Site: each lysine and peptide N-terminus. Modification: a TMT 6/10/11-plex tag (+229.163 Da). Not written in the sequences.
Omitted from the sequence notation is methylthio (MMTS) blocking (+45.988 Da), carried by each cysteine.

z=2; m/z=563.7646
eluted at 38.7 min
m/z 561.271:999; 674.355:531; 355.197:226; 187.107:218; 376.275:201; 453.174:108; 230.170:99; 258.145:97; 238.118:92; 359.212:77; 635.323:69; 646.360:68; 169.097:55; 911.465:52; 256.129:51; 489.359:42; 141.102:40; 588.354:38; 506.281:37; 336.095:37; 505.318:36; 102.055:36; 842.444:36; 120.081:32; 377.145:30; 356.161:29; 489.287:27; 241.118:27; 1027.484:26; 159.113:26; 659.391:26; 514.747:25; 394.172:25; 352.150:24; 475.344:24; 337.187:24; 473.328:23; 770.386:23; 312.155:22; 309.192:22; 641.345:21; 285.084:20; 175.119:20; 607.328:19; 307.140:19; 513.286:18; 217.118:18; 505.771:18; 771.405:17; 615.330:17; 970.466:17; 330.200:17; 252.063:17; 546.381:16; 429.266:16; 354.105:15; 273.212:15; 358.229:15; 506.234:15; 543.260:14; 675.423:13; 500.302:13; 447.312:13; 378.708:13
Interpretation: ESDIPAS[+79.9663]V (very high)
Modifications: phosphorylation on S7
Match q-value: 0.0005
From protein: Protein farnesyltransferase/geranylgeranyltransferase type-1 subunit alpha (Fnta, Q61239)
Taxon: Mus musculus
Measured neutral mass: 1125.515 Da
Residues the ladder does not order: S2-D3, S7-V8
Peak annotations:
m/z 561.271:999 (b3); 674.355:531 (b4); 355.197:226 (y4-H3PO4); 187.107:218 (y2-H3PO4); 376.275:201 (none); 453.174:108 (y4); 230.170:99 (tag ion); 258.145:97 (y3-H3PO4); 238.118:92 (none); 359.212:77 (b1); 635.323:69 (none); 646.360:68 (a4); 169.097:55 (int. PA); 911.465:52 (b7-H3PO4); 256.129:51 (none); 489.359:42 (none); 141.102:40 (int. PA-CO); 588.354:38 (none); 506.281:37 (none); 336.095:37 (int. PAS[+79.9663]); 505.318:36 (none); 102.055:36 (immonium E); 842.444:36 (b6); 120.081:32 (none); 377.145:30 (none); 356.161:29 (none); 489.287:27 (none); 241.118:27 (none); 1027.484:26 (none); 159.113:26 (none); 659.391:26 (none); 514.747:25 (none); 394.172:25 (none); 352.150:24 (none); 475.344:24 (none); 337.187:24 (none); 473.328:23 (none); 770.386:23 (none); 312.155:22 (none); 309.192:22 (none); 641.345:21 (none); 285.084:20 (y2); 175.119:20 (none); 607.328:19 (none); 307.140:19 (none); 513.286:18 (none); 217.118:18 (none); 505.771:18 (none); 771.405:17 (b5); 615.330:17 (none); 970.466:17 (none); 330.200:17 (none); 252.063:17 (none); 546.381:16 (none); 429.266:16 (none); 354.105:15 (none); 273.212:15 (none); 358.229:15 (none); 506.234:15 (none); 543.260:14 (b3-H2O); 675.423:13 (none); 500.302:13 (none); 447.312:13 (none); 378.708:13 (none)

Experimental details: The specimen is from Mus musculus. Conditions of this sample: strain: C57BL/6J; material: quadriceps muscle; extract: TiO2 phosphopeptide enrichment (acetyl-lysine flow-through); sex: female; mixed groups: young, aged, aged + Corylin, pooled reference. Digestion protease: trypsin. The spectra were recorded on Orbitrap Fusion Lumos.